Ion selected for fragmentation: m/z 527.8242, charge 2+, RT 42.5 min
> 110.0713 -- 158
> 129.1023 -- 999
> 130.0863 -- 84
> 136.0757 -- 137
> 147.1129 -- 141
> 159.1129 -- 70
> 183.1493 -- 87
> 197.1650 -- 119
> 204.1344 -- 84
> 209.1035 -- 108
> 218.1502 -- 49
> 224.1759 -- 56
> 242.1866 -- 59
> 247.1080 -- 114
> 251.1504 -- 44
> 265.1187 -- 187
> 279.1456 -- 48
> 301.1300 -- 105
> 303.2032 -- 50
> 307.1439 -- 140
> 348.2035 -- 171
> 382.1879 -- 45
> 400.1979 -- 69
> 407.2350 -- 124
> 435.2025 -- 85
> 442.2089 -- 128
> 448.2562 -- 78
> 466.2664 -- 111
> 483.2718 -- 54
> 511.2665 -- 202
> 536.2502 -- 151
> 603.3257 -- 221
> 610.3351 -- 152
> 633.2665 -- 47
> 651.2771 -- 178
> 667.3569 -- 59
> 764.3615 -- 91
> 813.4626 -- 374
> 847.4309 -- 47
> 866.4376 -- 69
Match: KIPIHYVGK
Probability correct: 0.99
Mods: none; Formula: C51H83N13O11; Calculated mass: 1053.6335 Da; Matched intensity: 64%; Protein: Protein translocase subunit SecY (secY, D5RFA9); Precursor neutral mass: 1053.634 Da; Residues whose order the peaks leave open: K1-I2, P3-I4
Interpreted peaks: {"y1-H2O": 129.10, "y7": 813.46, "y5": 603.33, "int(PIHY)": 511.27, "int(PIH)": 348.20, "H immonium": 110.07, "int(PIHYV)": 610.34, "y1": 147.11, "Y immonium": 136.08, "y7++": 407.24, "y4": 466.27, "y1-NH3": 130.09, "y2": 204.13, "y4-H2O": 448.26, "int(HYV)": 400.20, "b2": 242.19, "int(PIHYVG)": 667.36, "b2-H2O": 224.18, "y3": 303.20, "b4-NH3++": 218.15}

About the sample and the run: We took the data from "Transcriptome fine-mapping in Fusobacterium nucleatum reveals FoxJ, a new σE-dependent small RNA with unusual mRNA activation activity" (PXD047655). Taxon: Fusobacterium nucleatum subsp. nucleatum ATCC 23726. Recorded for this sample: strain: ATCC 23726; material: cells; genome: NZ_CP028109.1. Protease: trypsin. Spectra from Orbitrap Fusion, fragmentation method HCD.